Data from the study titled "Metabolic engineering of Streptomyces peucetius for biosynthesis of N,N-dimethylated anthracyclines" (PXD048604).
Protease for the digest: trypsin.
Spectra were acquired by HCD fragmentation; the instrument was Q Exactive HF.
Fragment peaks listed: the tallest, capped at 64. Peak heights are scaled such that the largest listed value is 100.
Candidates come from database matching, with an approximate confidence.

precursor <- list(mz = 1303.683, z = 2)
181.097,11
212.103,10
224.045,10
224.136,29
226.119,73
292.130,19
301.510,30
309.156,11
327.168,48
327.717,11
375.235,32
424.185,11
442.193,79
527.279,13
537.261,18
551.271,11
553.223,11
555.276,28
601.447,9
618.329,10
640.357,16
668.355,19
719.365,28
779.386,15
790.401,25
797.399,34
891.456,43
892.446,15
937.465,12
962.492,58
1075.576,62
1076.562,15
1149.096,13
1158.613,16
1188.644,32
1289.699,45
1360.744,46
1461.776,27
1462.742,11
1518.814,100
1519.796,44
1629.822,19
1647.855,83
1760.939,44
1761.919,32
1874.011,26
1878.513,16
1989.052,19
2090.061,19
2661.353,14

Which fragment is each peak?
375.235 [y3 +LSR], 618.329 [y5 +QD], 719.365 [y6 +T], 790.401 [y7 +A], 891.456 [y8 +T], 962.492 [y9 +A], 1075.576 [y10 +L], 1188.644 [y11 +L], 1289.699 [y12 +T], 1360.744 [y13 +A], 1461.776 [y14 +T], 1518.814 [y15 +G], 1647.855 [y16 +E], 1760.939 [y17 +L], 1874.011 [y18 +L], 2090.061 [y20 +TD], 292.130 [b2 +YQ], 1989.052 [b19], 1629.822 [y16-H2O], 1149.096 [y22-H2O++], 226.119 [internal-QP], 309.156 [internal-PQT-H2O], 327.168 [internal-PQT], 442.193 [internal-PQTD], 555.276 [internal-PQTDL]

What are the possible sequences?
YQPQTDLLEGTATLLATATQDLSR (0.90)

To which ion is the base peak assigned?
The signal at m/z 1518.814 corresponds to y15, namely the last 15 residues (GTATLLATATQDLSR), charge 1+.